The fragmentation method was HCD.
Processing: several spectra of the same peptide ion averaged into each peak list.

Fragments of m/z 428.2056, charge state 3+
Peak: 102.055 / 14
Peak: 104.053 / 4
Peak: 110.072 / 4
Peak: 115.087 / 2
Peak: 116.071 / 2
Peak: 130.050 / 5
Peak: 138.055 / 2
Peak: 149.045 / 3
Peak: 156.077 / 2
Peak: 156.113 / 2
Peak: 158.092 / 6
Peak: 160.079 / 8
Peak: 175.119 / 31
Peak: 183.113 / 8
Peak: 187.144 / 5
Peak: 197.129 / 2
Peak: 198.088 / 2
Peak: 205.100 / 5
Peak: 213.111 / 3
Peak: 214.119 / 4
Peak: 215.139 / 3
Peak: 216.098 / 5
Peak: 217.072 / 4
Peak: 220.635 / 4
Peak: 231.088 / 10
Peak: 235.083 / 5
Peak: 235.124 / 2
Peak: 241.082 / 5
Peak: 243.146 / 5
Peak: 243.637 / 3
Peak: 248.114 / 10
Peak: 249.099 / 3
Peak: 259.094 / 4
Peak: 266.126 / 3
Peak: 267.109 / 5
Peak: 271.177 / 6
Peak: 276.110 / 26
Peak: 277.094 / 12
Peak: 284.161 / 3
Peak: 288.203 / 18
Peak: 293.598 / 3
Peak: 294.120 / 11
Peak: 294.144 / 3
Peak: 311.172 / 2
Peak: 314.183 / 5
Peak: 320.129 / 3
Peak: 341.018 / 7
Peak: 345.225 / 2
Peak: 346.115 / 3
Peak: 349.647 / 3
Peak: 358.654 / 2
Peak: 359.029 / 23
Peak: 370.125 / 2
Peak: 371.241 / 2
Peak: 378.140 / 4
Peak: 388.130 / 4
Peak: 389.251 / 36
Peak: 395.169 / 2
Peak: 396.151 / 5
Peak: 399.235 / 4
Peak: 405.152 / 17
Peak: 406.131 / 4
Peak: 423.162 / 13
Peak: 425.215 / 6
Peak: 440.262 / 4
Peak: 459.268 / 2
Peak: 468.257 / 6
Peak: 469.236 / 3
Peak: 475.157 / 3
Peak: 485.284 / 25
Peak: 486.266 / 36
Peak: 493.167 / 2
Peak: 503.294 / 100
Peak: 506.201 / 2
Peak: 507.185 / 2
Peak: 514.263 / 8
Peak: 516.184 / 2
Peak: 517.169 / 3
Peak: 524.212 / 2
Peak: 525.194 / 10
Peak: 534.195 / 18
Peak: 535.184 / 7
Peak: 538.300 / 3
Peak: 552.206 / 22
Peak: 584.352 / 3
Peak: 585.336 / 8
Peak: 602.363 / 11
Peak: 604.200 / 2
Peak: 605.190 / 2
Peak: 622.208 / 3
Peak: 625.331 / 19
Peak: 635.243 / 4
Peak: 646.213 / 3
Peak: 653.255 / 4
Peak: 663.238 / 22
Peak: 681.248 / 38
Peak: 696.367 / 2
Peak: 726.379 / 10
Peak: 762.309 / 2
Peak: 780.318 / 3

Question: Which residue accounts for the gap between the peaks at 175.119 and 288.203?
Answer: Between the peaks lies a gap of 113.084, matching leucine or isoleucine (L/I), for which the residue mass is 113.084.

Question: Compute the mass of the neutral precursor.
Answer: The neutral mass is 1281.595 Da, from (m/z − 1.00728) × 3.

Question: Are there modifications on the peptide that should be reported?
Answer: Yes. Modification list: acetylation on the N-terminus.

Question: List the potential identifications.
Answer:
1) [+42.0106]-NHEEEVNTLR, high, 99%

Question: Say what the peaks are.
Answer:
- y4, 503.29
- b5, 681.25
- y3, 389.25
- y4-NH3, 486.27
- y1, 175.12
- b2-H2O, 276.11
- y4-H2O, 485.28
- b5-H2O, 663.24
- b4, 552.21
- b4-H2O, 534.20
- y2, 288.20
- b3-H2O, 405.15
- E immonium, 102.06
- b3, 423.16
- b2-NH3, 277.09
- y5, 602.36
- b2, 294.12
- int. HEEE, 525.19
- y5-NH3, 585.34
- b4-NH3, 535.18
- y2-NH3, 271.18
- y1-NH3, 158.09
- int. TL-CO, 187.14
- int. HE, 267.11
- int. HEE, 396.15
- y4-H2O++, 243.15
- int. NT, 216.10
- int. EE-H2O, 241.08
- a5, 653.26
- H immonium, 110.07
- int. HEE-H2O, 378.14
- int. VN, 214.12
- int. EEE, 388.13
- int. EE, 259.09
- int. HE-H2O, 249.10
- b6, 780.32
- int. TL, 215.14
- y5-H2O, 584.35
- y4-NH3++, 243.64
- a2, 266.13
- int. EEE-H2O, 370.13
- a4, 524.21
- a3, 395.17
- b6-H2O, 762.31
- y3-H2O, 371.24
- int. TL-H2O, 197.13
- int. NT-H2O, 198.09